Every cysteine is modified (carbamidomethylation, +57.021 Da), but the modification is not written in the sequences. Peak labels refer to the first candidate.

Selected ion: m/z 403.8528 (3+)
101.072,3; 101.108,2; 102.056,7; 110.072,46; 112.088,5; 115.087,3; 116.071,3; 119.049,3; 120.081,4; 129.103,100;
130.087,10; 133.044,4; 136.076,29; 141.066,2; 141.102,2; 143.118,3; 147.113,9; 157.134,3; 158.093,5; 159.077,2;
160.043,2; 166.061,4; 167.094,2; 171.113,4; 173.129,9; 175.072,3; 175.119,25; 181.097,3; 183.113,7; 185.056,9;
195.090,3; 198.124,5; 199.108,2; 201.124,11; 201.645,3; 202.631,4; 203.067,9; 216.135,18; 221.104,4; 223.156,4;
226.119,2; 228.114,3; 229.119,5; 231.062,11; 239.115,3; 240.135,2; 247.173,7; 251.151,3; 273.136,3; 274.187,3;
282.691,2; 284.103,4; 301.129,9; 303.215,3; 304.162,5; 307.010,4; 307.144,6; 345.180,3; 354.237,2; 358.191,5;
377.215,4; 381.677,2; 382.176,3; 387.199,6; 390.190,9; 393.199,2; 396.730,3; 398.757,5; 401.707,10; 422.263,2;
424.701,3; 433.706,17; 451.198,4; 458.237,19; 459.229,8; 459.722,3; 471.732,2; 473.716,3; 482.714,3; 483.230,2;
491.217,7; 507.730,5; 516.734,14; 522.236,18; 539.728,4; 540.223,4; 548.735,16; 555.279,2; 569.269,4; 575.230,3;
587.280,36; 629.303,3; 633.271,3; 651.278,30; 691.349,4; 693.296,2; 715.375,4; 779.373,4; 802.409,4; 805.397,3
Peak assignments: [(101.108, "immonium K"), (102.056, "immonium E"), (112.088, "immonium R-NH3"), (158.093, "y1-NH3"), (175.119, "y1"), (201.124, "a2"), (229.119, "b2"), (304.162, "y2"), (345.180, "int(SKE)"), (358.191, "y6-CH4SO(2+)"), (381.677, "y6-NH3(2+)"), (387.199, "y3-CH4SO"), (390.190, "y6(2+)"), (401.707, "y7-CH4SO(2+)"), (424.701, "y7-H2O(2+)"), (433.706, "y7(2+)"), (451.198, "y3"), (458.237, "y4-CH4SO"), (491.217, "y8(2+)"), (516.734, "y9-CH4SO(2+)"), (522.236, "y4"), (539.728, "y9-H2O(2+)"), (540.223, "y9-NH3(2+)"), (548.735, "y9(2+)"), (587.280, "y5-CH4SO"), (633.271, "y5-H2O"), (651.278, "y5"), (715.375, "y6-CH4SO"), (779.373, "y6"), (802.409, "y7-CH4SO")]
Interpretation: IDDSKEAM[+15.9949]ER
ID confidence: 99%
Calculated monoisotopic mass: 1208.5343 Da; Share of listed intensity explained: 39%; Bonds covered: 9 of 9; Neutral mass: 1208.537 Da; Stretches of unproven order: none

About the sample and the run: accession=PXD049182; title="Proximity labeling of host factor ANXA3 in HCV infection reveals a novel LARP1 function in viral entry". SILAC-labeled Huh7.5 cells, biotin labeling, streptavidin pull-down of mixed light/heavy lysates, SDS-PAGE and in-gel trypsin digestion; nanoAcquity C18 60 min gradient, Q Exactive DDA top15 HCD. Sample conditions: organism: Homo sapiens; hepatitis C virus; strain: Huh7.5; material: cell lysate streptavidin pull-down; extract: biotinylated proteins, streptavidin enrichment, in-gel trypsin digest. Cleaved with trypsin. Spectra from Q Exactive, fragmentation method HCD.